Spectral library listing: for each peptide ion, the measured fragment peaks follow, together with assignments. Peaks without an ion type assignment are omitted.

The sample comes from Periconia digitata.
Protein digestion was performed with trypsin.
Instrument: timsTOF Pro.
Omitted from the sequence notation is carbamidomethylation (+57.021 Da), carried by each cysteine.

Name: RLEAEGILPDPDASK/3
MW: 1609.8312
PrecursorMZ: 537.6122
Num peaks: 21
305.18 19 y3
328.11 14 int(DPD)
365.17 97 y7(2+)
371.15 20 int(PDAS)
399.14 11 int(DPDA)
403.18 18 y4-NH3
470.27 35 b4
496.20 63 int(PDPDA)
517.26 309 y5
581.30 18 b5-H2O
583.23 53 int(PDPDAS)
598.29 16 y12-NH3(2+)
599.31 32 b5
632.28 99 y6
639.31 14 b6-NH3
656.33 844 b6
729.34 955 y7
741.42 336 a7
769.41 999 b7
854.50 144 a8
882.51 222 b8
Conf.: almost certain